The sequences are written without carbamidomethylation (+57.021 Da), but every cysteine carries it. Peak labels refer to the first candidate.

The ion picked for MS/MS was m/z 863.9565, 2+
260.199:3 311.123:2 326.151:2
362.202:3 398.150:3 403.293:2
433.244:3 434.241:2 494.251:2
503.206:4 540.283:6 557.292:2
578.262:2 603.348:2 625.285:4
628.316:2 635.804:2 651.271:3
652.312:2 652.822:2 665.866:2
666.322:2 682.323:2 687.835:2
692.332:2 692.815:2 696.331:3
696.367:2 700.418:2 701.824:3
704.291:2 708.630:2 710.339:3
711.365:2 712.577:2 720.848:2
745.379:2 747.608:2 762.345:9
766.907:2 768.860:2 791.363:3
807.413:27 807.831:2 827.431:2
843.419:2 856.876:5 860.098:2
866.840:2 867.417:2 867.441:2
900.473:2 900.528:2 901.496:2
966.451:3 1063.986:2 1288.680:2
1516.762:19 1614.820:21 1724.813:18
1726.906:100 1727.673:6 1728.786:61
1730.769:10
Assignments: y4 = 362.20 | y5 +A = 433.24 | y7 +AV = 603.35 | y10 +PAE = 900.47 | y11(2+) +S = 494.25 | y14 +TSL = 1288.68 | y16 +PM = 1516.76 | y17(2+) +P = 807.41 | b5 = 540.28 | b8 +SLS = 827.43 | prec = 1726.91
Peptide matches:
  LPPMTSLSPAEAVAGSAK | 0.99
Chemical formula: C75H127N19O25S
Calculated monoisotopic mass: 1725.8971 Da
Precursor mass error: +0.8 ppm
Bonds covered: 9 of 17
Source protein: Acetyl esterase (CCNA_00810, A0A0H3C6L6)
Protein's organism: Caulobacter vibrioides
Neutral mass: 1725.898 Da
Order not shown by the fragments: P3-M4, S6-L7, P9-E11, A12-V13, G15-K18

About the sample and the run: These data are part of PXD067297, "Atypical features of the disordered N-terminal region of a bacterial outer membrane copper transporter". The sample was prepared from Caulobacter vibrioides NA1000. Sample details: strain: NA1000; medium: PYE. The proteins had been digested by trypsin. Acquired on timsTOF Pro.